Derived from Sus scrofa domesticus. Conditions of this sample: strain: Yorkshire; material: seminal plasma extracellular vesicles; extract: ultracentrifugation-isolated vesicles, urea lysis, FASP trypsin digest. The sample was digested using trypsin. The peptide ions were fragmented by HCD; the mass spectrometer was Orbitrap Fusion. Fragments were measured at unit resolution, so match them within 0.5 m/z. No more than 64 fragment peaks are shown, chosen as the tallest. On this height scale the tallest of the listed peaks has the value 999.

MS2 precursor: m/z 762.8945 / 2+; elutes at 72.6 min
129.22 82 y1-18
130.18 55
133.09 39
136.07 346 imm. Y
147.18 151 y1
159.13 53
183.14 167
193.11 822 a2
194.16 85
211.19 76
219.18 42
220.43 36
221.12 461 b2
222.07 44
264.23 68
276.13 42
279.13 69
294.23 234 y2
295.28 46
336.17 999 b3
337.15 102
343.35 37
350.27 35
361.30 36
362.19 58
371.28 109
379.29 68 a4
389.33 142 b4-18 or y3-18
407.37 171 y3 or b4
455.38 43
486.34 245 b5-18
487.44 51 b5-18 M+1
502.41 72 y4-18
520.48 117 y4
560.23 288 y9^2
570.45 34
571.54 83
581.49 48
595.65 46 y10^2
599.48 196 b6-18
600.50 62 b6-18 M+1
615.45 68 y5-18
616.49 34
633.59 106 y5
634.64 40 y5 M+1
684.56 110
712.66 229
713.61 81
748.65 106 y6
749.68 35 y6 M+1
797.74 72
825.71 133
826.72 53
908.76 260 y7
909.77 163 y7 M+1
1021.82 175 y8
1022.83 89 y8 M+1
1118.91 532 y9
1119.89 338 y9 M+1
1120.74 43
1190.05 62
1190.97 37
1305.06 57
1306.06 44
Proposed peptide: GYDAPLC(+57.02)N(+0.98)LLLFK
Estimated confidence: very strong
Other possibilities: none in contention
Chemical formula: C71H109N15O20S
Theoretical neutral mass: 1523.7694 Da
Precursor error: +3.3 ppm
Backbone bonds with an ion: 10 of 12
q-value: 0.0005
From protein: long-chain-fatty-acid--CoA ligase (ACSL4, A0A0B8RW50)
Location: 373-385
Protein's organism: Sus scrofa